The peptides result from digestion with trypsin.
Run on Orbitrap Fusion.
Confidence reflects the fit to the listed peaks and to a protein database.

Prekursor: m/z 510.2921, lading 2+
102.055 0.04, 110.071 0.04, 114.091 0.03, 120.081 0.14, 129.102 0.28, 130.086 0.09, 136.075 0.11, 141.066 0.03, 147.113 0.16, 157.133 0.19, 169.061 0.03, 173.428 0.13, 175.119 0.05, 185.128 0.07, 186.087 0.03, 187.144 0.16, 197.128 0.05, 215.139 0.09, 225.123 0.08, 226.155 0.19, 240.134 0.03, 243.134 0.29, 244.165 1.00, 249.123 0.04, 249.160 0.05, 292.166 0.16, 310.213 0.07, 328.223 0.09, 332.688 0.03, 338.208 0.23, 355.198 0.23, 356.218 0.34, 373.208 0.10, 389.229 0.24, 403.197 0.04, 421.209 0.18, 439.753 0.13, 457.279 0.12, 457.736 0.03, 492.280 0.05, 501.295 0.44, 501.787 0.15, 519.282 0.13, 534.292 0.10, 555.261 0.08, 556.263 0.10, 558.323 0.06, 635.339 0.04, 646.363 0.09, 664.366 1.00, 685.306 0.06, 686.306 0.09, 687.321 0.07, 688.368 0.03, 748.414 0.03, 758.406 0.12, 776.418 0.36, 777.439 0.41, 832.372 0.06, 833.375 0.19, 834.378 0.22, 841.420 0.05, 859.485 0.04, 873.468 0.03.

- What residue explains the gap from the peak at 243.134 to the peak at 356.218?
  The spacing comes out at 113.084. That corresponds to leucine or isoleucine (L/I), residue mass 113.084.

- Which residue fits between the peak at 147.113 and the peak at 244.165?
  Gap of 97.052 observed, consistent with residue mass 97.053 for proline (P).

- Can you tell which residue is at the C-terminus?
  Lysine (K).

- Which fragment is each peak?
  147.113: y1, 244.165: y2, 373.208: y3, 664.366: y5, 332.688: y5(2+), 389.229: y6(2+), 439.753: y7(2+), 243.134: b2, 356.218: b3, 519.282: b4, 776.418: b6, 873.468: b7, 129.102: y1-H2O, 130.086: y1-NH3, 226.155: y2-H2O, 355.198: y3-H2O, 225.123: b2-H2O, 338.208: b3-H2O, 758.406: b6-H2O, 114.091: a1, 215.139: a2, 328.223: a3, 292.166: int YK, 403.197: int YKE-H2O, 421.209: int YKE, 534.292: int IYKE, 102.055: imm(E), 136.075: imm(Y)

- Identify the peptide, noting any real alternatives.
  [Formyl]-ITIYKEPK 0.90

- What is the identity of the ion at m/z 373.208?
  m/z 373.208 represents y3, namely the last 3 residues (EPK), charge 1+.

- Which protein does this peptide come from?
  Glyceraldehyde-3-phosphate dehydrogenase (gap, A0A3E2VDK0, Enterocloster citroniae), residues 79 to 86; it is shared, with other genes numbering 2.

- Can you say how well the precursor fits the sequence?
  Using the theoretical m/z of 510.2922, one obtains an error of -0.2 ppm.